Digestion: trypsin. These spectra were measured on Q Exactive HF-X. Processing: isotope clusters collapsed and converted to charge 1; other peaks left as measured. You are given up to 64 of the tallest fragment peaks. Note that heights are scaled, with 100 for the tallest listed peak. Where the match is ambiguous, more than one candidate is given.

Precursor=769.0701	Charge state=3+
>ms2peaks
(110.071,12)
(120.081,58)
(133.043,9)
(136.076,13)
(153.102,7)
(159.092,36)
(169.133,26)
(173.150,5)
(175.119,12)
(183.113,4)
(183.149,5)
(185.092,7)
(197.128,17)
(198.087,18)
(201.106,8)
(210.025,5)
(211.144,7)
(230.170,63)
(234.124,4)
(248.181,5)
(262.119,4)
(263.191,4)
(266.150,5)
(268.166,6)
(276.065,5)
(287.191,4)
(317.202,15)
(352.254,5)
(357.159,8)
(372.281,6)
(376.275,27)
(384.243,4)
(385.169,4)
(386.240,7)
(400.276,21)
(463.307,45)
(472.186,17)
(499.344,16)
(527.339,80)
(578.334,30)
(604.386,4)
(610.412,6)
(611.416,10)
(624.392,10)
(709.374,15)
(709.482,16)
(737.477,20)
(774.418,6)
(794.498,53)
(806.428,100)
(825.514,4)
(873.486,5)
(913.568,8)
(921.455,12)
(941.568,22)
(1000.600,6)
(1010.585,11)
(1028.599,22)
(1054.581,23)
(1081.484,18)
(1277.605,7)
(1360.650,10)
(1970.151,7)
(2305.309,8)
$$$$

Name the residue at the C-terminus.
Lysine, i.e. K.

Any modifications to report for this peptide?
Yes, it has a TMT 6/10/11-plex tag on the N-terminus, carbamidomethylation on C11 and a TMT 6/10/11-plex tag on K17.

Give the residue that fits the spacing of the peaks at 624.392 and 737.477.
Subtraction gives 113.085, which matches the residue mass of leucine or isoleucine (L/I) (113.084).

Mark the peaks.
y1 (376.275); y2 (463.307); y3 (578.334); y4 (709.374); y5 (806.428); y6 (921.455); y7 (1081.484); y9 (1277.605); b1 (317.202); b3 (527.339); b4 (624.392); b5 (737.477); b6 (794.498); b7 (941.568); b8 (1028.599); b8-18 (1010.585); a3 (499.344); a5 (709.482); a7 (913.568); a8 (1000.600); int. PV-28 (169.133); int. PL-28 (183.149); int. SP (185.092); int. PV (197.128); int. PL (211.144); int. PLG (268.166); int. C(+57.02)D (276.065); int. PVC(+57.02) (357.159); int. PVC(+57.02)D (472.186); immonium F (120.081); immonium C(cam) (133.043); tag ion (230.170)

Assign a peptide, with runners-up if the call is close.
(+229.16)-SPLPLGFSPVC(+57.02)DPMDSK(+229.16)
Match probability: 99%
Alternative assignments: none in contention

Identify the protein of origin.
Multivesicular body subunit 12A (MVB12A, Q96EY5), residues 80 to 96.

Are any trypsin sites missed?
There are none.

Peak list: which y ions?
y1, y2, y3, y4, y5, y6, y7 and y9.